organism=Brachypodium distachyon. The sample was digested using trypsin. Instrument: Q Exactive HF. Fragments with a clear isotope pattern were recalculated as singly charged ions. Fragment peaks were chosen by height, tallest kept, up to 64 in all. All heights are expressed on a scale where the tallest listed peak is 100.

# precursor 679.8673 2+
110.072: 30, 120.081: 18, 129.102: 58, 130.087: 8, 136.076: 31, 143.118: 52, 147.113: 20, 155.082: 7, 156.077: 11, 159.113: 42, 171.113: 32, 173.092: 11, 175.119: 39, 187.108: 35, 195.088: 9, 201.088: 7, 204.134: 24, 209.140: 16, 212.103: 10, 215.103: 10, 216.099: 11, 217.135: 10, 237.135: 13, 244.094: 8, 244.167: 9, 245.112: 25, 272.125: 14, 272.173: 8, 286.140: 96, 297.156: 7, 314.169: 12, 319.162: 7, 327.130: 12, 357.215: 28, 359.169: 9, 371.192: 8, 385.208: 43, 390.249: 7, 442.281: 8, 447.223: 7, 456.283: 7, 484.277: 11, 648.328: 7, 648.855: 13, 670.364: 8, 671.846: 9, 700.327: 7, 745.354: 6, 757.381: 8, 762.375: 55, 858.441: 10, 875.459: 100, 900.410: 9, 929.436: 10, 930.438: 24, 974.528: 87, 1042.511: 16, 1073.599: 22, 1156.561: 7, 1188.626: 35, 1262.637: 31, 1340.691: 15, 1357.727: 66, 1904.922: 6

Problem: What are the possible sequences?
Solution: GIDVVLNEESKR
Est. probability: 99%

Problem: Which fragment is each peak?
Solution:
* 143.118 = a2
* 171.113 = b2
* 175.119 = y1
* 187.108 = internal DV-28
* 215.103 = internal DV
* 216.099 = internal NE-28
* 244.094 = internal NE
* 286.140 = b3
* 314.169 = internal DVV
* 357.215 = a4
* 385.208 = b4
* 390.249 = y3
* 456.283 = a5
* 484.277 = b5
* 648.328 = y5
* 745.354 = y6-17
* 762.375 = y6
* 875.459 = y7
* 974.528 = y8
* 1073.599 = y9
* 1188.626 = y10

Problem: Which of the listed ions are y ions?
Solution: y1, y3, y5, y6, y7, y8, y9 and y10.

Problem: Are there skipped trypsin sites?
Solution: The number of missed sites is 1: after K11.

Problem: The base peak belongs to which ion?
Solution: m/z 875.459 is assigned as y7, that is, the last 7 residues (LNEESKR), charge 1+.